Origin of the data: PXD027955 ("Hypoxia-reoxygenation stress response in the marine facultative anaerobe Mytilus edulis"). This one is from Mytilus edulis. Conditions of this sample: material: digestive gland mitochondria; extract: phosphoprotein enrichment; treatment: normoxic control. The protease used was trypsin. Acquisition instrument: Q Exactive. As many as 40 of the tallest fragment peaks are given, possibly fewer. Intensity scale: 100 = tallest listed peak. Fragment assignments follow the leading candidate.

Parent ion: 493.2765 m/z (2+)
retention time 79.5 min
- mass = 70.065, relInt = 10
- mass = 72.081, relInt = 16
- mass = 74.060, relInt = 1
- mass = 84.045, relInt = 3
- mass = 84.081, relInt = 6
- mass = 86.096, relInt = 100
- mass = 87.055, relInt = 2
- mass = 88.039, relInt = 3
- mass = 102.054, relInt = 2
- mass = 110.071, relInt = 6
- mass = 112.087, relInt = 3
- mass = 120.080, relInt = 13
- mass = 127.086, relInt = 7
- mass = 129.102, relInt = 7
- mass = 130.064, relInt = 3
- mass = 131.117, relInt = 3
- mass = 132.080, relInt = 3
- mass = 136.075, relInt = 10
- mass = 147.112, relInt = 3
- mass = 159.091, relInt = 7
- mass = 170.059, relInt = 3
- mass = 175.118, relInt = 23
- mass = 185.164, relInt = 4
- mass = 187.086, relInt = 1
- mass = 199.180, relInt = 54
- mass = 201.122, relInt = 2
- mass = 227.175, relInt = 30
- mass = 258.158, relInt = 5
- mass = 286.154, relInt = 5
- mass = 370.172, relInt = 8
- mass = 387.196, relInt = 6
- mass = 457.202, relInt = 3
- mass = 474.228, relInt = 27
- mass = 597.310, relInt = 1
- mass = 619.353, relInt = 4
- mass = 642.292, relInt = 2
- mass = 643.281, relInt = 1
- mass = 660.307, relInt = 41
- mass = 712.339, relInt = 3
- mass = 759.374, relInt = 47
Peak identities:
- y1 +R, 175.118
- y3 +PD, 387.196
- y4 +S, 474.228
- y5 +W, 660.307
- y6 +V, 759.374
- b2 +LI, 227.175
- y3-NH3, 370.172
- y4-NH3, 457.202
- y5-H2O, 642.292
- y5-NH3, 643.281
- a2, 199.180
- int(VW-CO), 258.158
- int(VW), 286.154
- imm(P), 70.065
- imm(V), 72.081
- imm(L/I), 86.096
- imm(D), 88.039
- imm(R-NH3), 112.087
- imm(W), 159.091
Likeliest peptide: LIVWSPDR (99%)
Formula: C46H72N12O12
Mass error: -0.8 ppm
Intensity explained: 82%
Precursor neutral mass: 984.538 Da
Stretches of unproven order: P6-D7